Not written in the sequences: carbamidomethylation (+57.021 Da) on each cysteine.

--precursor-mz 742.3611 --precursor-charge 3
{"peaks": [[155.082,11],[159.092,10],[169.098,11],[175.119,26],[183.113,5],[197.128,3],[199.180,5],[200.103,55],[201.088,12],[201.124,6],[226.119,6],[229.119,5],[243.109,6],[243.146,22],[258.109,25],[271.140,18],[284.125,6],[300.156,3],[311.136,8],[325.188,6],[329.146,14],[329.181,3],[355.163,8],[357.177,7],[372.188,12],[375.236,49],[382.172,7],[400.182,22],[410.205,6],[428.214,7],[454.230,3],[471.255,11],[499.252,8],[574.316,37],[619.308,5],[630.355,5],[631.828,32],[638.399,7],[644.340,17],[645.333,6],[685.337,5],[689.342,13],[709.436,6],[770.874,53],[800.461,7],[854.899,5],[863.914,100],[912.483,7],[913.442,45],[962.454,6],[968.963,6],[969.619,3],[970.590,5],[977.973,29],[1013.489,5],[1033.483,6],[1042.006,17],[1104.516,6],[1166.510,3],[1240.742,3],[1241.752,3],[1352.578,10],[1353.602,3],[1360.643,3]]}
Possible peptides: {"AAGAEVWYDDFSLRPGDSLR": "very high"}
Modifications: none | Elemental formula: C99H145N27O32 | Monoisotopic mass: 2224.0549 Da | Mass error: +3.0 ppm | Intensity explained: 81% | Bonds covered: 12 of 19 | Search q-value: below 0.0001 | Taxon: Paracoccus denitrificans
Matched peaks: int(PG) = 155.082 | Imm-W = 159.092 | y1 = 175.119 | int(SL-H2O) = 183.113 | b3 = 200.103 | int(AE) = 201.088 | int(SL) = 201.124 | int(EV) = 229.119 | a4 = 243.146 | int(GAE) = 258.109 | b4 = 271.140 | int(AEV) = 300.156 | int(AGAE) = 329.146 | int(GAEV) = 357.177 | a5 = 372.188 | y3 = 375.236 | b5-H2O = 382.172 | b5 = 400.182 | a6 = 471.255 | b6 = 499.252 | y10^2+ = 574.316 | y11^2+ = 631.828 | y6 = 644.340 | b7 = 685.337 | y12^2+ = 689.342 | y13^2+ = 770.874 | y14^2+ = 863.914 | y15^2+ = 913.442 | y16-H2O^2+ = 968.963 | y16^2+ = 977.973 | y17^2+ = 1013.489 | y18-NH3^2+ = 1033.483 | y18^2+ = 1042.006 | y12-NH3 = 1360.643

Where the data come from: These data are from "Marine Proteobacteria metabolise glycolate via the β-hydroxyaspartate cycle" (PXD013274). The sample originates from Paracoccus denitrificans PD1222. Peptides were produced with trypsin as the protease. Acquisition was done on Q Exactive.